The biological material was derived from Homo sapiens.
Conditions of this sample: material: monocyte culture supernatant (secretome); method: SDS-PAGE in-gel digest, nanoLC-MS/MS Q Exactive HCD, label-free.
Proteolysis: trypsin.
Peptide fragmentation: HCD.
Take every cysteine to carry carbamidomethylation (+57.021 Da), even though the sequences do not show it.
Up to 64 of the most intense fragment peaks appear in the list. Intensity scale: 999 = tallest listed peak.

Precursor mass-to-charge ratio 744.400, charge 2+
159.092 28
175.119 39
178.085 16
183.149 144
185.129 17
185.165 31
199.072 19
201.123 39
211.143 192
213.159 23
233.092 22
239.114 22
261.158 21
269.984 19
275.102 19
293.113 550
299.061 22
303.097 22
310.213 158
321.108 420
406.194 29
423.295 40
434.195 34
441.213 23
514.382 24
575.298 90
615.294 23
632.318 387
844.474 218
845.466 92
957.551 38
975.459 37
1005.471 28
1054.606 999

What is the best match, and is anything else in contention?
- (ac)-DYLPLVLGPTAMR | very strong

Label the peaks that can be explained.
ion	m/z
y10	1054.606
a2	293.113
b2	321.108
y6	632.318
y8	844.474
int. LP	211.143
int. PLV	310.213
int. LP-CO	183.149
y5	575.298
int. LPLV	423.295
y1	175.119
y9	957.551
b3	434.195
int. LV-CO	185.165
a3	406.194
y6-NH3	615.294
int. LV	213.159
b2-H2O	303.097

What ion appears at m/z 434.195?
At m/z 434.195: b3, corresponding to the first 3 residues (DYL), charge 1+.

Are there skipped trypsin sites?
No missed cleavages.

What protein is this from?
Myeloperoxidase (MPO, P05164), residues 461 to 473.